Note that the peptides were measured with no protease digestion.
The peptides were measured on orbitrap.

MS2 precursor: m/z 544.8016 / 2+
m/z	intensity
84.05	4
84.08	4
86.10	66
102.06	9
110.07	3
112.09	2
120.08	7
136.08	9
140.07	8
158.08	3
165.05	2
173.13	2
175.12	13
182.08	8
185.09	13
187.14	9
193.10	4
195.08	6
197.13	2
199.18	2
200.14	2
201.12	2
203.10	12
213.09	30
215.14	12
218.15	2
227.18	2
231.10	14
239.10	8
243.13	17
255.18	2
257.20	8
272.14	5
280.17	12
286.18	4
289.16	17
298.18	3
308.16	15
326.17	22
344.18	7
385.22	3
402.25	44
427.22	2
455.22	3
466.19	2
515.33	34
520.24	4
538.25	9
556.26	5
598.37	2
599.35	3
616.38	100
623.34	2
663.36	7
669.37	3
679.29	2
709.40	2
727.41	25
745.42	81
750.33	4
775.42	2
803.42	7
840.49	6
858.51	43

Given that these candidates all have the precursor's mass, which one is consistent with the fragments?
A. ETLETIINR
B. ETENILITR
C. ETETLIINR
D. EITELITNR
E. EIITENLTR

A, ETLETIINR. Compare the matched b and y ions: 9 for A, 3 for B, 6 for C, 6 for D and 2 for E.

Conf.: 99%
Fragment ions: 616.38 y(5) | 745.42 y(6) | 86.10 immonium L/I | 402.25 y(3) | 858.51 y(7) | 515.33 y(4) | 213.09 b(2)-H2O | 727.41 y(6)-H2O | 326.17 b(3)-H2O | 289.16 y(2) | 243.13 int. LE | 231.10 b(2) | 175.12 y(1) | 215.14 int. TL | 203.10 a(2) | 187.14 int. TL-CO | 102.06 a(1) | 344.18 b(3) | 840.49 y(7)-H2O | 272.14 y(2)-NH3 | 556.26 b(5)-H2O | 84.05 immonium E-H2O | 455.22 b(4)-H2O | 385.22 y(3)-NH3 | 599.35 y(5)-NH3 | 199.18 int. II-CO | 227.18 int. II | 197.13 int. TL-H2O | 112.09 immonium R-NH3 | 598.37 y(5)-H2O